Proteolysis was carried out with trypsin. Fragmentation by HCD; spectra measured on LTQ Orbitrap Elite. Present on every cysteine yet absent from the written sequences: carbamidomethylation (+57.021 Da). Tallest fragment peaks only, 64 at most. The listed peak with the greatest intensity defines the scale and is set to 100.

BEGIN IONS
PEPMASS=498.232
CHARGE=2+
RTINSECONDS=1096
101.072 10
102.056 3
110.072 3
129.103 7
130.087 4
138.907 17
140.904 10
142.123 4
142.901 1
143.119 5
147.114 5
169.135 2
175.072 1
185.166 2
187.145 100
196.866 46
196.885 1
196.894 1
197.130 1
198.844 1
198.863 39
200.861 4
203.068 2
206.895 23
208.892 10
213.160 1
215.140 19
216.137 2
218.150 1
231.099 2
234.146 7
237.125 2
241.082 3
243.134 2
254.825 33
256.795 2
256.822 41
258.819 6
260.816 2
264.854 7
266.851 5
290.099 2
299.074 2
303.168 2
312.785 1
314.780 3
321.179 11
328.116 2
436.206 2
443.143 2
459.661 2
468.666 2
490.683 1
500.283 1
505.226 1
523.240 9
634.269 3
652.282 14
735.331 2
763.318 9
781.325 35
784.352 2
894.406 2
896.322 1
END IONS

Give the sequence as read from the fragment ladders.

Precursor m/z 498.232 at 2+ works out to 994.449 Da neutral mass.

y series read C-terminus first; origin at water plus a proton (19.018):
y1 147.114: +128.096 = K
y2 234.146: +87.032 = S
y3 321.179: +87.033 = S
y4 436.206: +115.027 = D
y5 523.240: +87.034 = S
y6 652.282: +129.042 = E
y7 781.325: +129.043 = E
y8 894.406: +113.081 = L/I
The gap from the last y ion to the whole peptide (MH+) is 101.05, which corresponds to T

With a calculated mass of 994.445 Da, TLEESDSSK is the matched peptide. Note that the steps do not separate L from I.

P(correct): 0.99
Assigned peaks:
* 147.114 = y1
* 234.146 = y2
* 321.179 = y3
* 436.206 = y4
* 523.240 = y5
* 652.282 = y6
* 781.325 = y7
* 894.406 = y8
* 215.140 = b2
* 129.103 = y1-H2O
* 130.087 = y1-NH3
* 216.137 = y2-H2O
* 303.168 = y3-H2O
* 505.226 = y5-H2O
* 634.269 = y6-H2O
* 763.318 = y7-H2O
* 197.130 = b2-H2O
* 187.145 = a2
* 175.072 = internal SS
* 203.068 = internal SD
* 243.134 = internal LE
* 290.099 = internal SDS
* 102.056 = imm. E